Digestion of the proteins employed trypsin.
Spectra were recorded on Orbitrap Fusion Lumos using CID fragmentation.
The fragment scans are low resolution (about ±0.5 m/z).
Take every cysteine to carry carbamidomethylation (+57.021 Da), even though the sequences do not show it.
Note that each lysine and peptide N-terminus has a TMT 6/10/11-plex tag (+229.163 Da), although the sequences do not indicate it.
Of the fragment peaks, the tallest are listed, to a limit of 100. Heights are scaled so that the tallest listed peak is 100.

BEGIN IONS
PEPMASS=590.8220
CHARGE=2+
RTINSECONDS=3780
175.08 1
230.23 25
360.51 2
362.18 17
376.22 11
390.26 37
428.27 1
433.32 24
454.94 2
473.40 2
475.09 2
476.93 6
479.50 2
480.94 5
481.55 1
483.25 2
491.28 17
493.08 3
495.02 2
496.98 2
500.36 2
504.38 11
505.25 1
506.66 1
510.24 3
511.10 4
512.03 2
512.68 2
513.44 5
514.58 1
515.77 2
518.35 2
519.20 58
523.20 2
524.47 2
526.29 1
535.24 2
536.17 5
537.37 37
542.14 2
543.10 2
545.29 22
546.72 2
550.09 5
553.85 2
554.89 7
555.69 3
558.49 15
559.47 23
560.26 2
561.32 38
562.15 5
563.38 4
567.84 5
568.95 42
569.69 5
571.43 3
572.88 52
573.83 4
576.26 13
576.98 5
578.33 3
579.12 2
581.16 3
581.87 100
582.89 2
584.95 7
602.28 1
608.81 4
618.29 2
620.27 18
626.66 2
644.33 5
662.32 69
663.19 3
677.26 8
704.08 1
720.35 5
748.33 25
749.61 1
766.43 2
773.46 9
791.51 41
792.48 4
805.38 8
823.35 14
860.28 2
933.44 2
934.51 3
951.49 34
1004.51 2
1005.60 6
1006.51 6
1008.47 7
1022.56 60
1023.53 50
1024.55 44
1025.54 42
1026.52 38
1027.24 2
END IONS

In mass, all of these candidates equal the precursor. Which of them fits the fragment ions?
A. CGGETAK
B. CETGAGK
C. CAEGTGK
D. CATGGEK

B.

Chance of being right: 99%
Fragment ions:
376.22	y(1)
433.32	y(2)
504.38	y(3)
561.32	y(4)
662.32	y(5)
791.51	y(6)
390.26	b(1)
519.20	b(2)
620.27	b(3)
677.26	b(4)
748.33	b(5)
805.38	b(6)
644.33	y(5)-H2O
773.46	y(6)-H2O
362.18	a(1)
491.28	a(2)
720.35	a(5)
581.87	prec-H2O++
505.25	y(3) iso1
562.15	y(4) iso1
663.19	y(5) iso1
792.48	y(6) iso1